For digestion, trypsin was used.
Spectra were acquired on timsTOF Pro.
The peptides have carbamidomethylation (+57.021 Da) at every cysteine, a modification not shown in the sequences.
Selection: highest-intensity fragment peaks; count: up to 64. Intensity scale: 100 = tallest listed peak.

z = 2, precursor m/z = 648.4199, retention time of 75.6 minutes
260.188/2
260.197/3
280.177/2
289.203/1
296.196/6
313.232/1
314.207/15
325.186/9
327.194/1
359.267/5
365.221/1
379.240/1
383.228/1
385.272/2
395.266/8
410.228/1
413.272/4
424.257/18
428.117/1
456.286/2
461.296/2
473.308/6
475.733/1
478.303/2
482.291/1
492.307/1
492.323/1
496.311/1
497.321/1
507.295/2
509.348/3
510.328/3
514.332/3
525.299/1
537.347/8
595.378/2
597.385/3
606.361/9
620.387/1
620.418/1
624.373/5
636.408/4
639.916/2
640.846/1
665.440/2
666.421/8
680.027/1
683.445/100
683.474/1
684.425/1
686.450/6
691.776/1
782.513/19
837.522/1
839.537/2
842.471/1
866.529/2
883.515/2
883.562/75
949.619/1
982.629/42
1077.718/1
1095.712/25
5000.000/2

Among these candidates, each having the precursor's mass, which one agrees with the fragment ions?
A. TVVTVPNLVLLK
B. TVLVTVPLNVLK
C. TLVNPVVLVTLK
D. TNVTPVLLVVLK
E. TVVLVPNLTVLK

Candidate B: TVLVTVPLNVLK. Per candidate, the matched b and y ions number 2 for A, 10 for B, 5 for C, 2 for D and 5 for E.

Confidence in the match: secure, 99%
Fragment assignments: 260.197 [y2], 296.196 [b3-H2O], 314.207 [b3], 325.186 [int PLN], 359.267 [y3], 395.266 [b4-H2O], 413.272 [b4], 424.257 [int VPLN], 456.286 [y4-NH3], 473.308 [y4], 496.311 [b5-H2O], 595.378 [b6-H2O], 666.421 [y6-NH3], 683.445 [y6], 782.513 [y7], 866.529 [y8-NH3], 883.562 [y8], 982.629 [y9], 1095.712 [y10]